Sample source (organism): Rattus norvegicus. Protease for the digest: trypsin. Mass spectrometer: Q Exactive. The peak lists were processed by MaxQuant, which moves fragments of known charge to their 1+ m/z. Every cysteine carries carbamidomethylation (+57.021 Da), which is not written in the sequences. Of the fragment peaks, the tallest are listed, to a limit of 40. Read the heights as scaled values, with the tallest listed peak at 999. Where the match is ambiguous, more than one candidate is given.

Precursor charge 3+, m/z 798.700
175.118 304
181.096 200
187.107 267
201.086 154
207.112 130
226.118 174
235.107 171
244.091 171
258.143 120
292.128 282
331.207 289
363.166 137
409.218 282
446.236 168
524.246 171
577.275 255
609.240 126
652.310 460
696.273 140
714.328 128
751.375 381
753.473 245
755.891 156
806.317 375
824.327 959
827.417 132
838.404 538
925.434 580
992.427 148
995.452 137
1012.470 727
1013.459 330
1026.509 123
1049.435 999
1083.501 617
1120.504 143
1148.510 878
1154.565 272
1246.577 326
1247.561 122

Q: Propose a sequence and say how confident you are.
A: (pyro)-QSSWHSQPAGVYASSSVQDFSR (almost certain)

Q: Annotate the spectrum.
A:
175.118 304 y1+
181.096 200 ?
187.107 267 SV internal
201.086 154 ?
207.112 130 YA-CO internal
226.118 174 QP internal
235.107 171 YA internal
244.091 171 QD internal
258.143 120 ?
292.128 282 ?
331.207 289 ?
363.166 137 ?
409.218 282 y3+
446.236 168 ?
524.246 171 y4+
577.275 255 ?
609.240 126 b5+
652.310 460 y5+
696.273 140 b6+
714.328 128 ?
751.375 381 y6+
753.473 245 ?
755.891 156 ?
806.317 375 b7-H2O+
824.327 959 b7+
827.417 132 ?
838.404 538 y7+
925.434 580 y8+
992.427 148 b9+
995.452 137 y9-NH3+
1012.470 727 y9+
1013.459 330 ?
1026.509 123 ?
1049.435 999 b10+
1083.501 617 y10+
1120.504 143 ?
1148.510 878 b11+
1154.565 272 ?
1246.577 326 y11+
1247.561 122 ?